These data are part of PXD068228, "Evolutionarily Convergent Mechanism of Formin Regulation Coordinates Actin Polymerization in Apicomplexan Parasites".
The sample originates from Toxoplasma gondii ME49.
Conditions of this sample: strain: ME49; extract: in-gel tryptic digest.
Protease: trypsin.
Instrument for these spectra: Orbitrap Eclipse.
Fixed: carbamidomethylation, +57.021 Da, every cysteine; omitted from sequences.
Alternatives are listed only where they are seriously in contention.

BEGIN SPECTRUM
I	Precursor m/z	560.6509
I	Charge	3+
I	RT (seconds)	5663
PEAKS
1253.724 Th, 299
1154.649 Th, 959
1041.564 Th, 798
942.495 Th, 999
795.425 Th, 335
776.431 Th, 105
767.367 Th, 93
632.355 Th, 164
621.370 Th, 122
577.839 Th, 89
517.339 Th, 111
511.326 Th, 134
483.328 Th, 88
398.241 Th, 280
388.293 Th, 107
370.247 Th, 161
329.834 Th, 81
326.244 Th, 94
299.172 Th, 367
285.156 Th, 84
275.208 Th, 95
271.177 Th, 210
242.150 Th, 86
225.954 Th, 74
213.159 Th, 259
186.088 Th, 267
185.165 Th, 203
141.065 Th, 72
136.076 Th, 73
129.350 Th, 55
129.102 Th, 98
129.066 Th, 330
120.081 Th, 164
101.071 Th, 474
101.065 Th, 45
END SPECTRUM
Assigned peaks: y2+ = 275.208, y3+ = 388.293, y4+ = 517.339, y5+ = 632.355, y6+ = 795.425, y7+ = 942.495, y8+ = 1041.564, y9+ = 1154.649, y10+ = 1253.724, b2+ = 129.066, b3+ = 186.088, y1-H2O+ = 129.102, b8-H2O+ = 621.370, a2+ = 101.071, internal LV-CO = 185.165, internal LV = 213.159, internal GAL = 242.150, internal GGAL = 299.172, internal LVL = 326.244, Imm-F = 120.081, Imm-Y = 136.076
Putative peptide: GAGGALVLVFYDELKK 99%
Modifications: none
Calculated monoisotopic mass: 1678.9294 Da
Share of listed intensity explained: 80%
Cleavages seen: 11 of 15
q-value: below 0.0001
Species: Toxoplasma gondii
Order not fixed by the main ion series: G1-A2, G4-L6